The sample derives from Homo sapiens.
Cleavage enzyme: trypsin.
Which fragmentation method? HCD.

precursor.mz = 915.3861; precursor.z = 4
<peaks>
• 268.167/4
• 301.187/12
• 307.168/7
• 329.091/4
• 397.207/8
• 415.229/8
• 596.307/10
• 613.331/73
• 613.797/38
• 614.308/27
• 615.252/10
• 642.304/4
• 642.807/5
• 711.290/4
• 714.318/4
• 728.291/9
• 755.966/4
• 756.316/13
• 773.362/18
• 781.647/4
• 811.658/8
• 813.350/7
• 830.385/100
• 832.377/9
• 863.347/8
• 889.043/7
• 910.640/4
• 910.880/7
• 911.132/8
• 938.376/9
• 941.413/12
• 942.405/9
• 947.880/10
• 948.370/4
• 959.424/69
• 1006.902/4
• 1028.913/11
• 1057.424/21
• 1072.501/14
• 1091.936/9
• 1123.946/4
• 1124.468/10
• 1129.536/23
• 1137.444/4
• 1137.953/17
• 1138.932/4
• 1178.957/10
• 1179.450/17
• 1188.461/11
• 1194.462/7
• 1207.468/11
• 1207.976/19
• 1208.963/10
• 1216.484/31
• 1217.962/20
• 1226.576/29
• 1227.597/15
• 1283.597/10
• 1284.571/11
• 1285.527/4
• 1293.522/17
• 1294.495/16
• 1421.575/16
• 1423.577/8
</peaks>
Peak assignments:
830.39,y8
613.33,y6
959.42,y9
613.80,y12^2+
1216.48,b21^2+
1226.58,y12
1129.54,y11
1057.42,b18^2+
1207.98,b21-NH3^2+
773.36,y7
1137.95,b19^2+ iso1
1293.52,b23^2+
1179.45,b20-NH3^2+
1421.58,b12
1072.50,y10
941.41,y9-H2O
301.19,y3
1207.47,b21-H2O^2+
1028.91,b17^2+
596.31,y6-NH3
1178.96,b20-H2O^2+
1283.60,y13
615.25,b6
938.38,b16-H2O^2+
942.41,y9-NH3
911.13,parent-NH3^4+ iso1
415.23,y4
397.21,internal PGLE
813.35,y8-NH3
307.17,y6^2+
910.88,parent-NH3^4+
642.81,y13^2+ iso1
642.30,y13^2+
1137.44,b19^2+
714.32,b7
268.17,internal PGL
711.29,b12^2+
910.64,parent-H2O^4+
Call: YADAGHVC[Carbamidomethyl]HLC[Carbamidomethyl]HPNC[Carbamidomethyl]TYGC[Carbamidomethyl]TGPGLEGC[Carbamidomethyl]PTNGPK via the M+1 peak
Est. probability: 90%
Modifications: carbamidomethylation on C8, carbamidomethylation on C11, carbamidomethylation on C15, carbamidomethylation on C19 and carbamidomethylation on C27 | Chemical formula: C151H225N47O50S5 | Theoretical neutral mass: 3656.5112 Da | Explained intensity: 74% | Bond coverage: 16 of 32